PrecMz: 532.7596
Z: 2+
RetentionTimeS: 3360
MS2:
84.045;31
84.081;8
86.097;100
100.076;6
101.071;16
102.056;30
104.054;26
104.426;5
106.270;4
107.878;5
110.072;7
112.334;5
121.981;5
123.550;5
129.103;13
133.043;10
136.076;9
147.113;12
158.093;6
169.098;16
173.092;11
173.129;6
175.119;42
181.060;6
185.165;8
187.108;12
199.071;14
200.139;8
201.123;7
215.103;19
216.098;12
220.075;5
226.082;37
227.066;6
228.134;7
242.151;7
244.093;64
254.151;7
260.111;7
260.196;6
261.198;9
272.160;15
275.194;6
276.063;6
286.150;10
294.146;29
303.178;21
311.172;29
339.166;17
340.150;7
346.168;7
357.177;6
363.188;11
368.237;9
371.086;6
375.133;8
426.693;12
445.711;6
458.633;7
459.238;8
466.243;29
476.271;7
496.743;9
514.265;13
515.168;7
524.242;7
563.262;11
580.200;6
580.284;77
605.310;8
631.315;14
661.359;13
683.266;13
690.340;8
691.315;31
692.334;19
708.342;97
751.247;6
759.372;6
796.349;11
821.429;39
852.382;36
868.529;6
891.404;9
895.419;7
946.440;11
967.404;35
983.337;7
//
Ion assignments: 175.119 y1 +R, 303.178 y2 +Q, 466.243 y3 +Y, 580.284 y4 +N, 708.342 y5 +Q, 821.429 y6 +I, 244.093 b2 +EN, 357.177 b3 +I, 158.093 y1-NH3, 286.150 y2-NH3, 563.262 y4-NH3, 691.315 y5-NH3, 226.082 b2-H2O, 227.066 b2-NH3, 339.166 b3-H2O, 340.150 b3-NH3, 102.056 a1, 216.098 a2, 524.242 p-NH3++, 200.139 internal-NI-CO, 228.134 internal-NI, 242.151 internal-IQ, 84.045 imm(E-H2O), 86.097 imm(L/I), 101.071 imm(Q), 136.076 imm(Y)
Proposed peptides:
1. ENIQNYQR 99%
Chemical formula: C44H69N15O16
Error: -0.0 ppm
Cleavages seen: 6 of 7
Probable second peptide in the scan: VDC[+57.0215]SELSEK [z=2] - 147.113 y1, 215.103 b2, 363.188 y3, 375.133 b3, 476.271 y4, 605.310 y5, 852.382 y7, 967.404 y8

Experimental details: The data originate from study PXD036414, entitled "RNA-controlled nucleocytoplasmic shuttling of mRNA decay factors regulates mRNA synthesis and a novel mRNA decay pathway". The biological material was derived from Saccharomyces cerevisiae. Sample conditions: treatment: anti-FLAG pull-down (bait Xrn1-FLAG); extract: SDS-PAGE in-gel tryptic digest. The peptides come from proteins digested with trypsin. Instrument: Q Exactive (fragmentation by HCD).